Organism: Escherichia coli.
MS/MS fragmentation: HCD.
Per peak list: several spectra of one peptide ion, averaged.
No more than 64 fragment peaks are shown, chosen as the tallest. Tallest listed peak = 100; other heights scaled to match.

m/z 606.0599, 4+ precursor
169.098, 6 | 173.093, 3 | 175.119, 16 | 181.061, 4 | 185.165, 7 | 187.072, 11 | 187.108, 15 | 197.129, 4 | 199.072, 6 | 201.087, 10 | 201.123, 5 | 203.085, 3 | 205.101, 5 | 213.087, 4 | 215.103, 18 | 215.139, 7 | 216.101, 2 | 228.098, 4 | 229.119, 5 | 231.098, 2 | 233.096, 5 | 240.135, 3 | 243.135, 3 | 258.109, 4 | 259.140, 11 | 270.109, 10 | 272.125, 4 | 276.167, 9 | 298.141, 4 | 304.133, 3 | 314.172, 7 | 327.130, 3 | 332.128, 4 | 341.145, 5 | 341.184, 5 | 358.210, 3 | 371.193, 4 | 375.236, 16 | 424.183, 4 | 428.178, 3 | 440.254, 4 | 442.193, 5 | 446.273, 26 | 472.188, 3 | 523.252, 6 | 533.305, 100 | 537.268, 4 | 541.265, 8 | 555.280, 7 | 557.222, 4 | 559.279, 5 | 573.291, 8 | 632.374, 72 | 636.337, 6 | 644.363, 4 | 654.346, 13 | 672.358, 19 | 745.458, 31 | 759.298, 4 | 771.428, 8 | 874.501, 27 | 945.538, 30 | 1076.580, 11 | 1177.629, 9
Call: VDVGSTLVESAGETMAEIVSAVTR 0.99
Mods: none
Chemical formula: C101H173N27O39S
Calculated mass: 2420.2105 Da
Protein: Methyl-accepting chemotaxis protein I (tsr, P02942)
Protein positions: 428-451
Species: Escherichia coli
Explained peaks:
ion	m/z
internal AE-CO	173.09
y1	175.12
internal GE	187.07
a2	187.11
internal TL-H2O	197.13
internal AE	201.09
internal VT	201.12
internal MA	203.09
internal TM-CO	205.10
internal ET-H2O	213.09
b2	215.10
internal TL	215.14
internal SAG	216.10
internal VE	229.12
internal ET	231.10
internal TM	233.10
internal EI	243.14
internal AGE	258.11
y2-NH3	259.14
internal DVG	272.13
y2	276.17
internal TMA	304.13
b3	314.17
internal MAE	332.13
y3-NH3	358.21
b4	371.19
y3	375.24
y4	446.27
y5	533.31
b6-H2O	541.27
b6	559.28
y6	632.37
a7	644.36
b7-H2O	654.35
b7	672.36
y7	745.46
b8	771.43
y8	874.50
y9	945.54
y10	1076.58
y11	1177.63